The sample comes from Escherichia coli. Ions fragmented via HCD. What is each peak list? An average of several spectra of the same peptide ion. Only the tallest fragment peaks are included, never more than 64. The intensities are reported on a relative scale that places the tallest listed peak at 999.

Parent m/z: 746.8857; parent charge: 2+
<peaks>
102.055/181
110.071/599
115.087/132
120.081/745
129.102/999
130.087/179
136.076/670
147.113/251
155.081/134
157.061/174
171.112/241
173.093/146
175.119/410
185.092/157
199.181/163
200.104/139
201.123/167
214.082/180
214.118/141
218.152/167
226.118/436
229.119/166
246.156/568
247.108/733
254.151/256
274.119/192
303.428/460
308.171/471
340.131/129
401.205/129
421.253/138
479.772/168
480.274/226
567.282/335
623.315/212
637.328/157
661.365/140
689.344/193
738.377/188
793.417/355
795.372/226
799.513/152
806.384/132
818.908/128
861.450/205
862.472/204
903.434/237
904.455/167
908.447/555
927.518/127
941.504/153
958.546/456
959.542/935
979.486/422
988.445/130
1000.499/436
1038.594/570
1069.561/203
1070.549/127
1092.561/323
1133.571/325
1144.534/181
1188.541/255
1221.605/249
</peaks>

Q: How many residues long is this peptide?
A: Number of residues: 14.

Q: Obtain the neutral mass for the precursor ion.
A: 1491.757 Da, which is the difference m/z − 1.00728 multiplied by 2.

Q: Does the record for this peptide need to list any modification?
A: None.

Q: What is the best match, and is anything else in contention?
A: ATVELADGVEGYLR
Confidence in the match: confident

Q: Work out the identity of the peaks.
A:
| m/z | ion |
|---|---|
| 102.055 | immonium E |
| 136.076 | immonium Y |
| 155.081 | b2-H2O |
| 173.093 | b2 |
| 175.119 | y1 |
| 254.151 | b3-H2O |
| 401.205 | b4 |
| 637.328 | y5 |
| 738.377 | parent-NH3^2 |
| 793.417 | y7 |
| 908.447 | y8 |
| 979.486 | y9 |
| 1092.561 | y10 |
| 1221.605 | y11 |